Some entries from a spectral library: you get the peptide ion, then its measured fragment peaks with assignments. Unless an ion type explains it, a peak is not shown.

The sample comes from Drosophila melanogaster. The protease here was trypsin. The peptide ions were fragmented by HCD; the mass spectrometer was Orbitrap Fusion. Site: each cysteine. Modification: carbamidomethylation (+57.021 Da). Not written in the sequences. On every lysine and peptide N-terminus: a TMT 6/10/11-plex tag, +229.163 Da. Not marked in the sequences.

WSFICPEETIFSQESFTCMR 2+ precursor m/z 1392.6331
120.081	7	imm(F)
133.043	6	imm(C(cam))
158.093	6	y1-NH3
175.119	19	y1
227.103	11	internal PE
230.170	100	cleaved tag
306.158	7	y2
356.145	7	internal PEE
387.133	5	internal CPE
388.254	24	a1
416.249	37	b1
449.164	7	y3-NH3
457.193	7	internal PEET
475.287	8	a2
485.272	11	b2-H2O
503.281	64	b2
567.238	8	y4
622.356	30	a3
632.337	9	b3-H2O
650.349	66	b3
714.307	6	y5
735.440	14	a4
763.433	42	b4
801.336	23	y6
895.469	14	a5
923.465	28	b5
1058.437	7	y8
1145.474	9	y9
1146.469	10	y9 isotope
1292.534	11	y10
1379.652	8	b9
1384.119	7	parent-NH3^2+
1635.715	6	y13
1636.723	9	y13 isotope
1861.806	13	y15
2021.834	5	y16
2134.920	5	y17
How sure: near certain

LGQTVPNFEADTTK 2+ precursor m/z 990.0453
212.103	15	internal PN
230.169	100	cleaved tag
315.259	22	a1
343.254	27	b1
376.275	35	y1
400.276	21	b2
477.324	23	y2
500.341	21	a3
528.335	51	b3
578.370	47	y3
601.386	30	a4
611.370	14	b4-H2O
629.381	92	b4
693.396	18	y4
700.456	43	a5
710.437	8	b5-H2O
728.450	68	b5
764.435	15	y5
1040.549	11	y7
1154.595	12	y8
1233.631	15	y9-H2O
1251.639	87	y9
1401.725	9	b11
How sure: near certain

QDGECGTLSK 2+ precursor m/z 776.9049
230.170	100	cleaved tag
319.106	3	internal CGT
330.233	20	a1
358.228	28	b1
376.275	27	y1
463.307	33	y2
473.255	57	b2
530.277	9	b3
576.391	19	y3
631.324	14	a4
659.319	29	b4
677.439	10	y4
734.460	20	y5
767.900	13	parent-H2O^2+
768.392	12	parent-NH3^2+
791.354	9	a5
819.350	12	b5
848.378	2	a6
876.372	14	b6
894.490	23	y6
949.425	12	a7
959.409	9	b7-H2O
977.419	24	b7
1023.531	6	y7
1062.507	7	a8
1072.492	3	b8-H2O
1080.555	40	y8
1090.503	14	b8
1149.542	4	a9
1159.522	3	b9-H2O
1177.535	12	b9
1195.576	27	y9
How sure: near certain

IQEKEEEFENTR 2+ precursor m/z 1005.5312
112.087	8	imm(R-NH3)
175.119	39	y1
230.169	100	cleaved tag
276.166	9	y2
315.258	34	a1
343.253	34	b1
373.183	13	y3-NH3
390.209	35	y3
471.313	18	b2
519.251	11	y4
600.355	18	b3
608.352	11	b6^2+
666.320	37	y5
672.873	22	b7^2+
705.855	15	y9^2+
746.408	9	b8^2+
770.377	6	y10^2+
795.362	31	y6
810.930	21	b9^2+
834.407	15	y11^2+
867.951	18	b10^2+
918.468	10	b11^2+
924.405	28	y7
957.612	13	b4
996.525	21	parent-H2O^2+
997.017	53	parent-NH3^2+
1053.447	13	y8
1086.655	15	b5
1187.703	7	a6
1215.697	13	b6
1316.747	8	a7
1344.739	20	b7
1410.703	21	y9
1491.808	7	b8
1539.747	12	y10
1620.850	12	b9
1649.791	8	y11-H2O
1650.782	16	y11-NH3
1667.805	31	y11
1734.897	8	b10
How sure: near certain